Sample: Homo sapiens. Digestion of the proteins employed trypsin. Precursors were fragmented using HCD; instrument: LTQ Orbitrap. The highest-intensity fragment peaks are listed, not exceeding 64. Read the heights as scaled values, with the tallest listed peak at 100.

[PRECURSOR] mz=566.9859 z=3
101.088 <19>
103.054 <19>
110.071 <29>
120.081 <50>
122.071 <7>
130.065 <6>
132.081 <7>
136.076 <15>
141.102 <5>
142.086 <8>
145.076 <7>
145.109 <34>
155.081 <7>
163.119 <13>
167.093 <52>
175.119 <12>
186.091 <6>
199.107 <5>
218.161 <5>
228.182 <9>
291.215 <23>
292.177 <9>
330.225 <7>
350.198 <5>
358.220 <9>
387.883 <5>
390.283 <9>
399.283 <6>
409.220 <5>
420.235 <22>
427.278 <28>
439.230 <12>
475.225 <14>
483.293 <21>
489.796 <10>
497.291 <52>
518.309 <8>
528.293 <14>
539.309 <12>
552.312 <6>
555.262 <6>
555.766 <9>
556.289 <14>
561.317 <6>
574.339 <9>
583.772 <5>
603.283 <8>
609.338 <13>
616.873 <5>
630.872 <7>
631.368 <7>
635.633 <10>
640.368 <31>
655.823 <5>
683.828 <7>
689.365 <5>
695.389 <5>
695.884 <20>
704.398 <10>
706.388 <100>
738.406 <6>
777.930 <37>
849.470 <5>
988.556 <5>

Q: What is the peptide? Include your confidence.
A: [iTRAQ4plex]-FQFPGK[iTRAQ4plex]PGIYTR
Confidence: secure, 99%

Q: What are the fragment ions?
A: 120.081 = imm(F); 136.076 = imm(Y); 145.109 = tag ion; 155.081 = internal PG; 175.119 = y1; 292.177 = b1; 330.225 = internal GK[iTRAQ4plex]; 420.235 = b2; 427.278 = internal PGK[iTRAQ4plex]; 439.230 = y3; 489.796 = y7²⁺; 497.291 = b6²⁺; 518.309 = y8²⁺; 539.309 = a3; 552.312 = y4; 561.317 = precursor-NH3³⁺; 609.338 = y5; 630.872 = b9²⁺; 631.368 = y10-H2O²⁺; 640.368 = y10²⁺; 689.365 = y6-NH3; 695.389 = y11-H2O²⁺; 695.884 = y11-NH3²⁺; 704.398 = y11²⁺; 706.388 = y6

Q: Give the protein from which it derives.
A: Apolipoprotein B-100 (APOB, P04114), residues 4202 to 4213.

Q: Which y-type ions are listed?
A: y1, y3, y4, y5, y6, y7, y8, y10 and y11.